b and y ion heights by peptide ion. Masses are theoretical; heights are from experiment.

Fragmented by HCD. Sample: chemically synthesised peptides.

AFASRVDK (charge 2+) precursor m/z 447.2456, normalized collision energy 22
147.113	16	y1
219.113	34	b2
262.140	5	y2
290.150	6	b3
338.193	16	y6++
411.727	34	y7++
517.309	1	y4
533.283	3	b5
604.341	23	y5
632.352	5	b6
675.378	100	y6
747.378	29	b7
822.447	5	y7

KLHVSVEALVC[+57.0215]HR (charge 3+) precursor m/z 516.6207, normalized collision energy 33
156.593	3	y2++
175.119	84	y1
236.608	11	y3++
242.186	12	b2
283.176	7	b5++
286.142	23	y4++
312.178	22	y2
332.711	4	b6++
342.684	18	y5++
378.203	15	y6++
379.245	8	b3
397.232	22	b7++
432.751	30	b8++
442.724	8	y7++
472.209	95	y3
478.314	8	b4
489.293	5	b9++
492.258	5	y8++
535.774	4	y9++
565.346	11	b5
571.277	100	y4
585.308	9	y10++
653.838	41	y11++
664.414	8	b6
684.361	41	y5
687.372	4	b12++
710.380	36	y12++
755.398	34	y6
793.457	11	b7
864.494	31	b8
884.441	15	y7
977.578	11	b9
1070.541	11	y9
1169.609	3	y10

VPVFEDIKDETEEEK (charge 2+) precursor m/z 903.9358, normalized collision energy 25
147.113	8	y1
197.128	27	b2
276.155	20	y2
296.197	18	b3
405.198	8	y3
443.265	9	b4
572.308	14	b5
635.288	8	y5
682.807	2	y11++
687.335	18	b6
701.840	2	b12++
756.341	29	y12++
764.331	12	y6
800.419	13	b7
805.875	21	y13++
830.883	17	b14++
854.402	100	y14++
879.358	17	y7
928.514	11	b8
1007.453	19	y8
1043.541	4	b9
1120.537	15	y9
1172.583	8	b10
1235.564	15	y10
1364.606	10	y11
1511.675	11	y12
1531.716	4	b13

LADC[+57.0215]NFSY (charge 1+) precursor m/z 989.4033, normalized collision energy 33
182.081	7	y1
185.128	56	b2
269.113	14	y2
300.155	100	b3
416.182	7	y3
460.186	37	b4
574.229	40	b5
721.297	58	b6
808.329	8	b7

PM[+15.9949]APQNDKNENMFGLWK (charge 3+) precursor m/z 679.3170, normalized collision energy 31
147.113	35	y1
245.095	84	b2
316.133	58	b3
333.192	54	y2
446.276	4	y3
503.298	24	y4
506.729	5	b9++
571.251	7	b10++
628.272	5	b11++
633.819	5	y10++
650.366	24	y5
655.287	11	b6
691.332	4	y11++
748.354	5	y12++
770.314	20	b7
781.407	18	y6
812.383	5	y13++
852.379	31	b15++
860.909	99	y14++
895.449	27	y7
896.428	100	y15++
898.409	6	b8
969.945	40	y16++
1024.492	26	y8
1138.535	34	y9